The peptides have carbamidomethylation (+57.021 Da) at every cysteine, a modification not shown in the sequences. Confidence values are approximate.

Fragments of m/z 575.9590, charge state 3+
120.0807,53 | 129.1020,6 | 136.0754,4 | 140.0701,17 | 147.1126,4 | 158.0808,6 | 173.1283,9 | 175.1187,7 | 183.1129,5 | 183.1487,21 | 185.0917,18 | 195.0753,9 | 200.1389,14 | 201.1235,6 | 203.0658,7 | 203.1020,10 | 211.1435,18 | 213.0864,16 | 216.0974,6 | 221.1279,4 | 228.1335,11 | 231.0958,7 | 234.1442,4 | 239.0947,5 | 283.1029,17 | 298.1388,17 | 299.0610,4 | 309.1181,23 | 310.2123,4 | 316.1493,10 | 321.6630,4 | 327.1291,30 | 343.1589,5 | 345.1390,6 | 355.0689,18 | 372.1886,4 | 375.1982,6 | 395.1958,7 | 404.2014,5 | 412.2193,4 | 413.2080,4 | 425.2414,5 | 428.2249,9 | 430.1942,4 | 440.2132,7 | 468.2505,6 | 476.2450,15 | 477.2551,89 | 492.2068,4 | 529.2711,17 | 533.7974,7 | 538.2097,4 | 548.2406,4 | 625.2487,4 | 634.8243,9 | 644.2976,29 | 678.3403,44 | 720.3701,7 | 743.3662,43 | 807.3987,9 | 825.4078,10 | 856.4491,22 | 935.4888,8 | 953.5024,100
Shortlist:
  SSPPFWAPLPSAPSER | unlikely
  SSPPFWALPPSAPSER | unlikely
Neutral mass: 1724.855 Da
Peak assignments for the first candidate:
120.0807,53 immonium F | 129.1020,6 n/a | 136.0754,4 n/a | 140.0701,17 n/a | 147.1126,4 n/a | 158.0808,6 n/a | 173.1283,9 n/a | 175.1187,7 y1 | 183.1129,5 n/a | 183.1487,21 n/a | 185.0917,18 n/a | 195.0753,9 n/a | 200.1389,14 n/a | 201.1235,6 n/a | 203.0658,7 n/a | 203.1020,10 n/a | 211.1435,18 n/a | 213.0864,16 n/a | 216.0974,6 n/a | 221.1279,4 n/a | 228.1335,11 n/a | 231.0958,7 n/a | 234.1442,4 n/a | 239.0947,5 n/a | 283.1029,17 n/a | 298.1388,17 n/a | 299.0610,4 n/a | 309.1181,23 n/a | 310.2123,4 n/a | 316.1493,10 n/a | 321.6630,4 n/a | 327.1291,30 n/a | 343.1589,5 SAPS internal | 345.1390,6 n/a | 355.0689,18 n/a | 372.1886,4 y7 2+ | 375.1982,6 n/a | 395.1958,7 n/a | 404.2014,5 n/a | 412.2193,4 n/a | 413.2080,4 n/a | 425.2414,5 n/a | 428.2249,9 n/a | 430.1942,4 n/a | 440.2132,7 PSAPS internal | 468.2505,6 y9-H2O 2+ | 476.2450,15 n/a | 477.2551,89 y9 2+ | 492.2068,4 n/a | 529.2711,17 n/a | 533.7974,7 n/a | 538.2097,4 n/a | 548.2406,4 n/a | 625.2487,4 n/a | 634.8243,9 n/a | 644.2976,29 n/a | 678.3403,44 n/a | 720.3701,7 n/a | 743.3662,43 y7 | 807.3987,9 n/a | 825.4078,10 n/a | 856.4491,22 y8 | 935.4888,8 y9-H2O | 953.5024,100 y9

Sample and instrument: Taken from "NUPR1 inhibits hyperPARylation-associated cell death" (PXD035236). The origin of the sample is Homo sapiens. Conditions of this sample: strain: MiaPaCa-2; material: cell lysate immunoprecipitate; genotype: Flag-NUPR1 overexpression; treatment: control (complete DMEM); time: 24 h; extract: anti-Flag immunoprecipitation. The peptides come from proteins digested with trypsin. For these measurements the instrument was Q Exactive Plus and fragmentation was done by HCD.